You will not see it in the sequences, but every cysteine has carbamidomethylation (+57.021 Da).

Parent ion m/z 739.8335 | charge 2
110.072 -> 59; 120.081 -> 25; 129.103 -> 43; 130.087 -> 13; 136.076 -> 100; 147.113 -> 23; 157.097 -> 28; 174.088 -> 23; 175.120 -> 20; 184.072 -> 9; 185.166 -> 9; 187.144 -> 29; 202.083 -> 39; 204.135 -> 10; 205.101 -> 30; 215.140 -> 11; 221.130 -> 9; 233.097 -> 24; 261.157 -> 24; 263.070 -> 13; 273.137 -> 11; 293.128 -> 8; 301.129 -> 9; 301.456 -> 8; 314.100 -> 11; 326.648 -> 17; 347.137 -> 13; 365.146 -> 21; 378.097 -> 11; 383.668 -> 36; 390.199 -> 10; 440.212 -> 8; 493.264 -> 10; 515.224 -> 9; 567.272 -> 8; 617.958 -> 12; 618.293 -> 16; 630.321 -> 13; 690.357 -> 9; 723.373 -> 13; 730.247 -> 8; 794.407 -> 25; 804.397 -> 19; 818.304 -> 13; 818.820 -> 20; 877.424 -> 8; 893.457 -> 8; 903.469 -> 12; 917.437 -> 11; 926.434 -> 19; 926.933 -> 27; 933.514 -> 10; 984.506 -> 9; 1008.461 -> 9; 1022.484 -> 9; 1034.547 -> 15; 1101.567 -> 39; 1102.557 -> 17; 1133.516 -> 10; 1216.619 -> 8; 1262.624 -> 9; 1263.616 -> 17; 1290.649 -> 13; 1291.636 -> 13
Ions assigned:
175.120 y(1) +R
690.357 y(5)
804.397 y(6) +N
903.469 y(7) +V
1101.567 y(9) +PT
263.070 b(2) +M(+15.99)D
378.097 b(3) +D
314.100 b(3)-CH4SO
Potential peptides:
- M(+15.99)DDPTVNWSLER: 90%
Calculated monoisotopic mass: 1477.6507 Da | Mass error: +1.2 ppm | Intensity explained: 12% | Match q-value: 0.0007 | Taxon: Danio rerio | Neutral mass: 1477.652 Da | Residues the ladder does not order: M1-D2, P4-T5, W8-E11

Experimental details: The biological material was derived from Danio rerio. Experimental condition: material: gastrointestinal tract. Enzymatic digestion was performed using trypsin. Setup: Q Exactive HF, HCD.